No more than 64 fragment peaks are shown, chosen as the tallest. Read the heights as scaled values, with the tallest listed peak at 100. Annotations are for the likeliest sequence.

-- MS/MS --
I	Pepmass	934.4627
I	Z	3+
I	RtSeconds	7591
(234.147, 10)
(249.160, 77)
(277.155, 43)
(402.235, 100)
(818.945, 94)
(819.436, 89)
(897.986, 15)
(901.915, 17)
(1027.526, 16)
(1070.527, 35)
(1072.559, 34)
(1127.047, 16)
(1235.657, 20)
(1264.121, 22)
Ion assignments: 234.15 (y2), 402.24 (y4), 1072.56 (y10), 818.95 (y15 2+), 897.99 (y17 2+), 1070.53 (y20 2+), 277.16 (b2), 249.16 (a2)
Putative peptide: YLEQQSEESAPPELKEEDLALPASK
Confidence in the match: probable
Other possibilities: none close
PTMs: none | Molecular formula: C122H193N29O46 | Monoisotopic mass: 2800.3654 Da | Mass error: +0.3 ppm | Backbone bonds with an ion: 7 of 24 | Source protein: EF-hand domain-containing protein (THAPSDRAFT_21640, B8BX37) | Residues: 492-516 | Observed mass: 2800.366 Da

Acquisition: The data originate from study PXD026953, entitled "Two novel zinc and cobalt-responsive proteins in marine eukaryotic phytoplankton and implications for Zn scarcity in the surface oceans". Enzymatic digestion was performed using trypsin. Mass spectrometer used: Q Exactive.